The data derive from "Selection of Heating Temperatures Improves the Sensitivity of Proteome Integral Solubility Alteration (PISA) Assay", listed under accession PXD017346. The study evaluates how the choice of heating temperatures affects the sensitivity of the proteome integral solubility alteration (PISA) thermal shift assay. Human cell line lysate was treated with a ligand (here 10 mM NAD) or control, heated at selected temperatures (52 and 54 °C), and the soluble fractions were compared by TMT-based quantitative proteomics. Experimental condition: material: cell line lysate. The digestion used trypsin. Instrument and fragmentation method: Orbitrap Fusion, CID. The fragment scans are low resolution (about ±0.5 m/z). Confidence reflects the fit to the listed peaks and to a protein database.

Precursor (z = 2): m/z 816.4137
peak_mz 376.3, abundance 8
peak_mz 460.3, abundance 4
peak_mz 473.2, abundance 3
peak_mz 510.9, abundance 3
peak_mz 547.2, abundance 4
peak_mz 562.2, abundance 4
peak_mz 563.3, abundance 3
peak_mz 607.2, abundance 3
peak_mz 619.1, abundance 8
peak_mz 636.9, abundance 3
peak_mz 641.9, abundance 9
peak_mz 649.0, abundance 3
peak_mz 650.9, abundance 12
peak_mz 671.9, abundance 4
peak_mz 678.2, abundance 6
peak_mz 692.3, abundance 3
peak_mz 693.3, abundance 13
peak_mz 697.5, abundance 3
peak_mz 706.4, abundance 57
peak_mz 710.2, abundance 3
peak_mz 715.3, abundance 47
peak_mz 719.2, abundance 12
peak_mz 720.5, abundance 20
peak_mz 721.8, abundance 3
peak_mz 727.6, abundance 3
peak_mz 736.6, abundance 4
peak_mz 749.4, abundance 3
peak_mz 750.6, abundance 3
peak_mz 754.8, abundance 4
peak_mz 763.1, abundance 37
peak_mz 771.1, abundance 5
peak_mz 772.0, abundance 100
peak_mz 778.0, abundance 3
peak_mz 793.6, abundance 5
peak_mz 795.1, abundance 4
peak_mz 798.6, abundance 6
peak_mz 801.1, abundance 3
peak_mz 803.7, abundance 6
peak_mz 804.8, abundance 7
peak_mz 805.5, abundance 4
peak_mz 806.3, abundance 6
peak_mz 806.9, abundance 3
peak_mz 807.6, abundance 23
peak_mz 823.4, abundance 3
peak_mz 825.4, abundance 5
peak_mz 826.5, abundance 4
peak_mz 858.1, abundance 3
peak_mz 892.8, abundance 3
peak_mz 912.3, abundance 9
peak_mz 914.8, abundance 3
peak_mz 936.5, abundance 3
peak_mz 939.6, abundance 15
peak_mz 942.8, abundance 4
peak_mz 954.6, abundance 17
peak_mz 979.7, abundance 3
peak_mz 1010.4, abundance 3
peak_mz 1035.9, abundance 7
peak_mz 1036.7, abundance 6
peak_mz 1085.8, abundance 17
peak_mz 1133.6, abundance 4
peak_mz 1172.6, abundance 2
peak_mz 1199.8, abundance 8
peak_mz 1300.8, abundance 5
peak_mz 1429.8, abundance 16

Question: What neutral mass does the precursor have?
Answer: Subtract 1.00728 from the m/z and multiply the result by 2: 1630.813 Da.

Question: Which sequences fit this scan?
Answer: [TMT6plex]-TEFLSFMNTELA, high, 99%

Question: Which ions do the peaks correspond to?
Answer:
b2 460.3
b4 720.5
y7 825.4
y8 912.3
b6-H2O 936.5
b6 954.6
b7 1085.8
y10 1172.6
b8 1199.8
b9 1300.8
b10 1429.8

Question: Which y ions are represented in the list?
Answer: y7, y8 and y10.

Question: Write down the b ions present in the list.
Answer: b2, b4, b6, b7, b8, b9 and b10.

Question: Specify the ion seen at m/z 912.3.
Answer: Ion: y8. m/z: 912.3. Corresponds to the last 8 residues (SFMNTELA), charge 1+.

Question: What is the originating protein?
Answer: Protein S100-A11 (S100A11, P31949), residues 37 to 48.